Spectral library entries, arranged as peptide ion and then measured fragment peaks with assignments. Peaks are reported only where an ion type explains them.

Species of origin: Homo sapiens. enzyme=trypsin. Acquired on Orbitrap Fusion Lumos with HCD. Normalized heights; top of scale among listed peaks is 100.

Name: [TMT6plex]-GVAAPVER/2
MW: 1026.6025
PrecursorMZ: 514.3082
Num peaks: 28
158.092 6 y(1)-NH3
169.134 6 internal-PV-CO
175.119 54 y(1)
197.128 4 internal-PV
230.170 28 tag ion
259.197 2 a(1)
287.135 9 y(2)-NH3
287.192 14 b(1)
304.159 2 y(2)
326.171 6 internal-PVE
358.266 11 a(2)
386.261 15 b(2)
429.302 3 a(3)
457.298 32 b(3)
483.257 18 y(4)-NH3
500.280 8 y(4)
500.343 6 a(4)
505.309 5 prec-H2O++
528.334 100 b(4)
554.295 3 y(5)-NH3
571.321 7 y(5)
625.387 7 b(5)
642.357 16 y(6)
696.460 12 a(6)
724.454 23 b(6)
741.427 6 y(7)
825.500 6 a(7)
853.490 22 b(7)
Confidence: 99%

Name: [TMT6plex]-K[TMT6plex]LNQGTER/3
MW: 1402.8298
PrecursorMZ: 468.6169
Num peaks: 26
112.087 7 R-NH3 immonium
158.093 15 y(1)-NH3
175.119 100 y(1)
230.170 58 tag ion
287.135 8 y(2)-NH3
294.218 35 b(1)++
304.161 7 y(2)
350.760 19 b(2)++
407.782 49 b(3)++
462.231 24 y(4)
462.614 10 prec-H2O+++
462.942 46 prec-NH3+++
471.811 29 b(4)++
491.809 8 b(5)-NH3++
500.322 50 b(5)++
541.840 20 b(6)-H2O++
550.845 44 b(6)++
573.264 7 y(5)-NH3
587.428 7 b(1)
590.289 13 y(5)
606.356 7 b(7)-H2O++
606.851 11 b(7)-NH3++
615.361 60 b(7)++
687.304 9 y(6)-NH3
704.331 26 y(6)
817.413 29 y(7)
Confidence: 99%

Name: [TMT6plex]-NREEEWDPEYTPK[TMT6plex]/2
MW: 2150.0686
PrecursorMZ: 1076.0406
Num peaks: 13
230.170 12 tag ion
376.278 8 y(1)
473.329 45 y(2)
574.368 7 y(3)
737.441 9 y(4)
758.391 5 b(4)
887.449 7 b(5)
963.534 67 y(6)
1067.048 5 prec-H2O++
1067.526 19 prec-NH3++
1171.514 13 b(7)-NH3
1188.546 100 b(7)
1264.652 5 y(8)
Confidence: 99%

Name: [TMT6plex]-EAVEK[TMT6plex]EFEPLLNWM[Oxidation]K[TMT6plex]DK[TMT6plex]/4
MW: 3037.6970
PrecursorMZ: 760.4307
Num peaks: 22
120.080 4 F immonium
159.091 6 W immonium
230.170 14 tag ion
359.213 3 b(1)
376.277 11 y(1)
508.309 3 b(5)++
572.836 5 b(6)++
646.369 2 b(7)++
710.892 15 b(8)++
744.434 100 prec-CH4SO++++
744.685 91 prec-CH4SO++++ isotope
755.934 3 prec-H2O++++
756.174 4 prec-NH3++++
756.424 3 prec-NH3++++ isotope
777.977 5 y(9)-CH4SO++
809.974 4 y(9)++
815.959 7 b(10)++
848.563 2 y(3)
872.507 5 b(11)++
929.519 6 b(12)++
1022.571 2 b(13)++
1420.759 2 b(8)
Confidence: 99%

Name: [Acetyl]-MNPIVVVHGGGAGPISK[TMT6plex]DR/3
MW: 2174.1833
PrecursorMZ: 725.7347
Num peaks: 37
110.071 29 H immonium
146.063 7 a(1)
171.148 10 internal-VV-CO
174.058 12 b(1)
175.118 29 y(1)
183.148 33 internal-PI-CO
199.144 9 internal-VV
211.143 17 internal-PI
230.169 38 tag ion
237.134 6 internal-VH
288.100 22 b(2)
310.212 23 internal-PIV
325.186 10 internal-NPI
336.203 5 internal-VVH
385.154 17 b(3)
409.283 10 internal-PIVV
470.244 8 a(4)
481.212 8 b(4)-NH3
498.235 18 b(4)
580.285 5 b(5)-NH3
593.840 7 y(10)++
597.308 9 b(5)
622.352 53 y(11)++
681.877 6 y(12)-H2O++
682.365 9 y(12)-NH3++
690.880 100 y(12)++
720.055 5 prec-NH3+++
740.415 53 y(13)++
789.947 38 y(14)++
839.483 45 y(15)++
896.009 8 y(16)++
944.546 20 y(17)++
1001.586 12 y(7)
1129.640 5 y(9)
1186.665 13 y(10)
1243.693 36 y(11)
1380.743 15 y(12)
Confidence: 99%